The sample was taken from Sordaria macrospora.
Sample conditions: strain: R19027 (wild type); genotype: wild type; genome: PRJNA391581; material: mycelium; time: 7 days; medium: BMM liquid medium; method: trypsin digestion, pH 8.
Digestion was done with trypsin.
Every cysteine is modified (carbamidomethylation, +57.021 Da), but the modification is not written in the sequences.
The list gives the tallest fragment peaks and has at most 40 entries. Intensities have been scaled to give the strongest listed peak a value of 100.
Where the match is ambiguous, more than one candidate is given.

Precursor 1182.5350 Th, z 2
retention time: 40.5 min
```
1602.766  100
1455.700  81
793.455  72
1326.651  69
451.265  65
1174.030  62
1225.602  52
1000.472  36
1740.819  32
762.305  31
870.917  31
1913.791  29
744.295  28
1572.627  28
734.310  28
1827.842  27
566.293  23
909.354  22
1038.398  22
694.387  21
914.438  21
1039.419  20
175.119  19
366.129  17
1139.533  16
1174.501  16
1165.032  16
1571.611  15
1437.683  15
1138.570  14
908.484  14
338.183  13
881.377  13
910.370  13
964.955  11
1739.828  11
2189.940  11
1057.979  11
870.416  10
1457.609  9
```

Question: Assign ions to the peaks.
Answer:
175.119  y1 +R
338.183  y2 +Y
451.265  y3 +I
566.293  y4 +D
694.387  y5 +K
793.455  y6 +V
908.484  y7 +D
1138.570  y9 +TE
1225.602  y10 +S
1326.651  y11 +T
1455.700  y12 +E
1602.766  y13 +F
1739.828  y14 +H
870.416  y14^2+
366.129  b3 +SYD
762.305  b7
1571.611  b14
1913.791  b17 +VKD
2189.940  b19 +IY
1437.683  y12-H2O
744.295  b7-H2O
734.310  a7
1174.030  p-NH3^2+
1572.627  b14 isotope

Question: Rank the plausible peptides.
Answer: SYDATSHFETSTEDVKDIYR (99%)